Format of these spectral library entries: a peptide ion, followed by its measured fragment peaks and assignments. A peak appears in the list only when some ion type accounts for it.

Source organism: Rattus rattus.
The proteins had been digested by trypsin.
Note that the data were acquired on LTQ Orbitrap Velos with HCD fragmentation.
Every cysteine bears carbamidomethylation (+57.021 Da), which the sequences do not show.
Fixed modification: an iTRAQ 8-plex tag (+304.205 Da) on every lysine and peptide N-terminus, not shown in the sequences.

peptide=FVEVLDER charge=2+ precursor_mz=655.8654
304.162; 100 = y2 | 175.119; 44 = y1 | 452.277; 23 = b1 | 680.389; 14 = b3 | 229.118; 14 = VE internal | 287.135; 11 = y2-17 | 158.093; 8 = y1-17 | 424.283; 8 = a1 | 551.346; 8 = b2 | 631.341; 8 = y5 |
286.151; 7 = y2-18 | 201.124; 5 = VE-28 internal | 328.187; 5 = VEV internal | 402.162; 5 = y3-17 | 859.453; 4 = y7 | 245.077; 4 = DE internal | 532.274; 4 = y4 | 419.188; 4 = y3 | 760.384; 4 = y6 | 112.087; 3 = imm(R-17)
Posterior probability: 99%

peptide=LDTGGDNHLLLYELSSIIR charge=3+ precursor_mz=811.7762
110.071; 100 = imm(H) | 977.482; 54 = b7 | 533.321; 25 = b2 | 418.295; 22 = b1 | 175.119; 20 = y1 | 863.438; 20 = b6 | 557.773; 19 = b8^2 | 980.541; 15 = y8 | 1206.712; 13 = y10 | 1093.628; 12 = y9 |
688.436; 11 = y6 | 817.477; 8 = y7 | 136.076; 8 = imm(Y) | 293.113; 8 = YE internal | 271.177; 7 = y2-17 | 406.197; 6 = LYE internal | 305.210; 6 = intact tag | 549.262; 6 = b8-17^2 | 227.175; 6 = LL internal | 252.109; 6 = NH internal |
614.314; 5 = b9^2 | 199.181; 5 = LL-28 internal | 224.115; 5 = NH-28 internal
Posterior probability: 99%

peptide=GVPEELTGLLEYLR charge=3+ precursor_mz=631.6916
461.299; 100 = b2 | 362.231; 76 = b1 | 433.303; 49 = a2 | 175.119; 42 = y1 | 816.440; 28 = b5 | 863.498; 25 = y7 | 693.396; 25 = y5 | 356.145; 25 = PEE internal | 687.398; 22 = b4 | 580.308; 21 = y4 |
451.265; 18 = y3 | 102.055; 17 = imm(E) | 964.544; 12 = y8 | 136.076; 10 = imm(Y) | 806.476; 9 = y6
Posterior probability: 99%